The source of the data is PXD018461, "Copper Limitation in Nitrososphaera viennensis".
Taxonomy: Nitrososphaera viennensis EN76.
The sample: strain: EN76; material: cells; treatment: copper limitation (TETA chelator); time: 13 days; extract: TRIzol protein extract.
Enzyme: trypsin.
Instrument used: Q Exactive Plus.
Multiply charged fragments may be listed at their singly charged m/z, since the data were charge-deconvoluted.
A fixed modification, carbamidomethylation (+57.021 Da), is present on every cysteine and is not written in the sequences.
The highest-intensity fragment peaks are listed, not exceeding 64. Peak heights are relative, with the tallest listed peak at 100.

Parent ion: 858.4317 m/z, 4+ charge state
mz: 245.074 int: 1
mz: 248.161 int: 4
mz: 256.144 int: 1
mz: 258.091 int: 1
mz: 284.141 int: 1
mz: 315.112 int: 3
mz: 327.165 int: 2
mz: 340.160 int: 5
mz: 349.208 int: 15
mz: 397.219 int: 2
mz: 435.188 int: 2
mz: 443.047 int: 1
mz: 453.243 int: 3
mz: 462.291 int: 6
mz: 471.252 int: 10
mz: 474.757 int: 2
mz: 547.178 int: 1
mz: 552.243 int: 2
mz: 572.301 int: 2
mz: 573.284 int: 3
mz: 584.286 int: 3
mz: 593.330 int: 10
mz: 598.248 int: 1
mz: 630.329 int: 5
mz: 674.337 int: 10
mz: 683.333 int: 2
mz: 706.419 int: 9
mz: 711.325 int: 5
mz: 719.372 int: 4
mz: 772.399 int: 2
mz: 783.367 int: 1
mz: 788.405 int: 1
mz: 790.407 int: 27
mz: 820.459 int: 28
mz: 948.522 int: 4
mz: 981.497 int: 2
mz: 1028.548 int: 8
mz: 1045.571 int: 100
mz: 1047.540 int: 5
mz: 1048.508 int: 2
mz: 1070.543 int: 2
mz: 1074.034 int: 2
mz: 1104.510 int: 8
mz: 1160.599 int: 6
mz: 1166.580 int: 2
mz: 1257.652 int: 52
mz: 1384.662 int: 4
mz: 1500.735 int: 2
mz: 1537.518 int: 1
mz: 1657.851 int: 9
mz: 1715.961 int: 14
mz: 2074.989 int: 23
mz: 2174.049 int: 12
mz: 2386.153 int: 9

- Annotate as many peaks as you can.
  248.16 -> y2, 349.21 -> y3, 462.29 -> y4, 593.33 -> y5, 706.42 -> y6, 820.46 -> y7, 948.52 -> y8, 474.76 -> y8 2+, 1045.57 -> y9, 1160.60 -> y10, 1257.65 -> y11, 471.25 -> b5, 572.30 -> b6, 719.37 -> b7, 790.41 -> b8, 1104.51 -> b11, 1500.74 -> b14, 2074.99 -> b19, 2174.05 -> b20, 2386.15 -> b22, 1028.55 -> y9-NH3, 453.24 -> b5-H2O, 772.40 -> b8-H2O, 245.07 -> internal-DE, 256.14 -> internal-PW-CO, 258.09 -> internal-PC, 284.14 -> internal-PW, 315.11 -> internal-PCG, 340.16 -> internal-PQN, 435.19 -> internal-DTFA, 552.24 -> internal-PDPQN, 584.29 -> internal-PQNLM, 711.33 -> internal-PCGPWI

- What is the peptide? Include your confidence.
  GKGIDTFAPCGPWITTKDEVPDPQNLMITTK
Conf.: confident

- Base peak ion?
  The annotation at m/z 1045.571 is y9, which stands for the last 9 residues (PQNLMITTK), charge 1+.